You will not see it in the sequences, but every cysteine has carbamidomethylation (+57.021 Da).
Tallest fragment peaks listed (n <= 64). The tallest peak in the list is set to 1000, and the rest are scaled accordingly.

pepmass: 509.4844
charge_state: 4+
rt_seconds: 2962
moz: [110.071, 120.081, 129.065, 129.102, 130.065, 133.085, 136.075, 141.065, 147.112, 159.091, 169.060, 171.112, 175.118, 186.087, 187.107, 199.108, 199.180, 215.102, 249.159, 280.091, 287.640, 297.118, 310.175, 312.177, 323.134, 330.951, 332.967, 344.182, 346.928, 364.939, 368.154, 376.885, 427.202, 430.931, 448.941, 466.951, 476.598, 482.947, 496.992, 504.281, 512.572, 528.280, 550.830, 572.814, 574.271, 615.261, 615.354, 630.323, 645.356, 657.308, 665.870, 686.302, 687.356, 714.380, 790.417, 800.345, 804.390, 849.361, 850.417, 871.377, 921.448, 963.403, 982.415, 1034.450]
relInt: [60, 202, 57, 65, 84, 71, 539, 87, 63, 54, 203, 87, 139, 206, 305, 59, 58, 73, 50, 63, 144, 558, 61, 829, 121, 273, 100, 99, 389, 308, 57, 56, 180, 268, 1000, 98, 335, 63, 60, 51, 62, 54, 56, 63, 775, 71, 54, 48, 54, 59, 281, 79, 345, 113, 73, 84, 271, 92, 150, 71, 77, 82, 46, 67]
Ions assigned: y1 175.118, y2 312.177, y3 427.202, y4 574.271, y4(2+) 287.640, y5 687.356, y5(2+) 344.182, y6 850.417, y7 921.448, y12(3+) 512.572, b2-H2O 169.060, b3-H2O 297.118, b4-H2O 368.154, int(AG) 129.065, int(GQ) 186.087, Imm-H 110.071, Imm-F 120.081, Imm-Y 136.075, Imm-W 159.091
Candidates, best first:
1. EGQANAGHYWAYIFDHR, 99%
Formula: C93H123N27O26
Monoisotopic mass: 2033.9133 Da
Share of listed intensity explained: 44%
Cleavages seen: 8 of 16
Order taken from the database: E1-N5, A6-W10

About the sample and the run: Derived from Homo sapiens. The peptide ions were fragmented by HCD.